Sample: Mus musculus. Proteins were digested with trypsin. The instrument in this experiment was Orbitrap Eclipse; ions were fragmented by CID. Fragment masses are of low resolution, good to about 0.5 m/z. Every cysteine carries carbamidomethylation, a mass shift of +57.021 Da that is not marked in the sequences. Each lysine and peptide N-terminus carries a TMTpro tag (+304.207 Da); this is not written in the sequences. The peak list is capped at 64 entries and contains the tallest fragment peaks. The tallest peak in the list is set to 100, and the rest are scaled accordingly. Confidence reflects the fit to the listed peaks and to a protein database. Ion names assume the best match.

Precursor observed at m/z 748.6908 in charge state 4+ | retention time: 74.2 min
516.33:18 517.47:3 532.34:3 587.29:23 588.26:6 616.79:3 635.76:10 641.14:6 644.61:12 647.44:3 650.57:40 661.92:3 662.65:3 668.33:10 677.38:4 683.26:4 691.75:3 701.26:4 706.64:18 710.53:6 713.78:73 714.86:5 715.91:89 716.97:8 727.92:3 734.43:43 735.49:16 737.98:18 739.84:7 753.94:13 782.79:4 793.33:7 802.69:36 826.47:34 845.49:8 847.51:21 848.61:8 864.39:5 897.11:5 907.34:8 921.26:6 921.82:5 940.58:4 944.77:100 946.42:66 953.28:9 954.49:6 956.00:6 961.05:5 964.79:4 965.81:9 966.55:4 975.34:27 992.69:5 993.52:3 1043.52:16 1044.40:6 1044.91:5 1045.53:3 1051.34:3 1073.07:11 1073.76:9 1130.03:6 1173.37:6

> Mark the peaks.
516.33,y5
587.29,y6 +A
734.43,y7 +F
847.51,y8 +I
946.42,y9 +V
1043.52,y10 +P
1173.37,y19++
647.44,b4
975.34,b13++
650.57,b13+++
1073.07,b15++ +PV
715.91,b15+++
802.69,b17+++ +IF
826.47,b18+++ +A
517.47,y5 13C
588.26,y6 13C
735.49,y7 13C
848.61,y8 13C
1044.40,y10 13C

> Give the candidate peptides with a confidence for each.
GATIPYRPKPASTPVIFAGGQVR
ID confidence: almost certain, 99%

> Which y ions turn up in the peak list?
y5, y6, y7, y8, y9, y10 and y19.